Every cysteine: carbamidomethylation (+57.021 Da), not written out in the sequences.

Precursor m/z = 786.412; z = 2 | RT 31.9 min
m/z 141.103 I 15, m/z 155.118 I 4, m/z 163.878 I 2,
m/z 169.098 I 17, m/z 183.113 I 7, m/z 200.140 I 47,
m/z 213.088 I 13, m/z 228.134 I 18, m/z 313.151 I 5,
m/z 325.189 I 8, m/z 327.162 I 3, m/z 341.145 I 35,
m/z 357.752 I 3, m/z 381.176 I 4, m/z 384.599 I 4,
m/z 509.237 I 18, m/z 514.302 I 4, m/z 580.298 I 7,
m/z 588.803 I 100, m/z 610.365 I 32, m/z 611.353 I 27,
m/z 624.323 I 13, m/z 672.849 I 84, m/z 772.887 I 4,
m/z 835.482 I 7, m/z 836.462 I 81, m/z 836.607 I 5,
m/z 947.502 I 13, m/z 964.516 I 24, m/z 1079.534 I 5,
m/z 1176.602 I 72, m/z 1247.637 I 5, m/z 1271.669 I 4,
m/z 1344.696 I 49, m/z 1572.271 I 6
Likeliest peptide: NLPAPDQPQPPLQ(deam)R (fairly confident, 90%) or NLPAPDQPQ(deam)PPLQR (doubtful, 10%)
Localization is not certain.
Formula: C69H110N20O22
Intensity explained: 87%
Bonds covered: 7 of 13
From protein: Carbohydrate sulfotransferase 8 (CHST8, Q9H2A9)
Protein positions: 88-101
Measured neutral mass: 1570.809 Da
Order not fixed by the main ion series: N1-L2, P5-D6, P8-Q9, P11-R14
Peak assignments, assuming the first:
- 514.302: y4+
- 611.353: y5+
- 836.462: y7+
- 964.516: y8+
- 1176.602: y10+
- 588.803: y10++
- 1247.637: y11+
- 624.323: y11++
- 1344.696: y12+
- 672.849: y12++
- 228.134: b2+
- 325.189: b3+
- 947.502: y8-NH3+
- 200.140: a2+
- 141.103: int(PA-CO)
- 169.098: int(PA)
- 213.088: int(PD)
- 341.145: int(PDQ)
- 381.176: int(PAPD)
- 509.237: int(PAPDQ)

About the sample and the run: Sample organism: Homo sapiens. The proteins were cleaved with trypsin. Which fragmentation method? HCD.